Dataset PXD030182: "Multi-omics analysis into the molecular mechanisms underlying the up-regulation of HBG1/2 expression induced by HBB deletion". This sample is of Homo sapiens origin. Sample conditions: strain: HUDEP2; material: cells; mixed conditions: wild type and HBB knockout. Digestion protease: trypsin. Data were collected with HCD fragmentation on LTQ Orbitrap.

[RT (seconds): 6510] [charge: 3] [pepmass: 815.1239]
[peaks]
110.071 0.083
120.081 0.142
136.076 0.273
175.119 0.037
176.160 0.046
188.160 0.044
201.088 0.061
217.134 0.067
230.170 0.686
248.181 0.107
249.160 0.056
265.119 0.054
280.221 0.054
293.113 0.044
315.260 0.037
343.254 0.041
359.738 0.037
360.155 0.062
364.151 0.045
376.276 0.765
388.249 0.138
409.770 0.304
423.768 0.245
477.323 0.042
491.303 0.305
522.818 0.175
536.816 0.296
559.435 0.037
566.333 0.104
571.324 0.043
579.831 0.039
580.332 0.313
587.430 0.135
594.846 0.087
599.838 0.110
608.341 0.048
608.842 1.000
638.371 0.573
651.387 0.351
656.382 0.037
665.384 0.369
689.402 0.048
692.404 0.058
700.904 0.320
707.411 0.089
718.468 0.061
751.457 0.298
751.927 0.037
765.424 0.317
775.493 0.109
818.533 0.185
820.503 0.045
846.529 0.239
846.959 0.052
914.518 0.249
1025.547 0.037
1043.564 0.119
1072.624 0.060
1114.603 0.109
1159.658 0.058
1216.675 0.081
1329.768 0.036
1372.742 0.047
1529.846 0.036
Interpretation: [+229.1629]-K[+229.1629]MGAPESGLAEYLFDK[+229.1629]
Certainty: 99%
Modified residues: a TMT 6/10/11-plex tag on the N-terminus, a TMT 6/10/11-plex tag on K1 and a TMT 6/10/11-plex tag on K16 | Mass error: +2.5 ppm | Share of listed intensity explained: 79% | Protein's organism: Homo sapiens | Order taken from the database: P5-E6
Fragment ions: immonium F 120.081, immonium Y 136.076, AE internal 201.088, cleaved tag 230.170, EY-28 internal 265.119, EY internal 293.113, b2(2+) 359.738, AEY internal 364.151, y1 376.276, b3(2+) 388.249, b4(2+) 423.768, y2 491.303, b6(2+) 536.816, a1 559.435, b7-18(2+) 571.324, b7(2+) 580.332, b1 587.430, b8-18(2+) 599.838, b8(2+) 608.842, y3 638.371, b9-18(2+) 656.382, b9(2+) 665.384, b10(2+) 700.904, b2 718.468, y4 751.457, b11(2+) 765.424, b3 775.493, a4 818.533, b4 846.529, b12(2+) 846.959, y5 914.518, y6-18 1025.547, y6 1043.564, b6 1072.624, y7 1114.603, b7 1159.658, b8 1216.675, b9 1329.768, b11 1529.846